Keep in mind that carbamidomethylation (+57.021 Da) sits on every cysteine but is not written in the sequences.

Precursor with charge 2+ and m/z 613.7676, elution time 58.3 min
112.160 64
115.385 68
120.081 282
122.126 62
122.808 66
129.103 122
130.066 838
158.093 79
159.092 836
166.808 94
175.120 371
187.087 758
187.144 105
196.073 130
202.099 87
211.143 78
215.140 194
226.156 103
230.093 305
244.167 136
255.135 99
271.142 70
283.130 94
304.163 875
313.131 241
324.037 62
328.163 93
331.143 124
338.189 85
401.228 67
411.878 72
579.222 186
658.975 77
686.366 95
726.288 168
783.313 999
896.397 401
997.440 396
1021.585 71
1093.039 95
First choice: (+43.01)-WTLGFCDER (prob. 99%)
Molecular formula: C53H75N15O17S | Precursor error: +1.7 ppm | Explained intensity: 62% | Protein's organism: Homo sapiens | Neutral mass: 1225.521 Da
Labelled peaks: 175.12 -> y1, 304.16 -> y2, 579.22 -> y4, 726.29 -> y5, 783.31 -> y6, 896.40 -> y7, 997.44 -> y8, 230.09 -> b1, 331.14 -> b2, 158.09 -> y1-NH3, 313.13 -> b2-H2O, 202.10 -> a1, 187.14 -> TL-CO internal, 215.14 -> TL internal, 120.08 -> imm. F, 159.09 -> imm. W

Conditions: Source organism: Homo sapiens. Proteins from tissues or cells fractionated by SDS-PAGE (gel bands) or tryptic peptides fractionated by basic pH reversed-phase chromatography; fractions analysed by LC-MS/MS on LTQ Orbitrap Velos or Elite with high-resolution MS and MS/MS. Experimental condition: clinical group: histologically normal; time: adult; material: monocytes; extract: basic reversed-phase peptide fractionation; method: basic reversed-phase fractionation, LTQ Orbitrap Velos; fraction: 25. Protease used: trypsin. The method of fragmentation was HCD.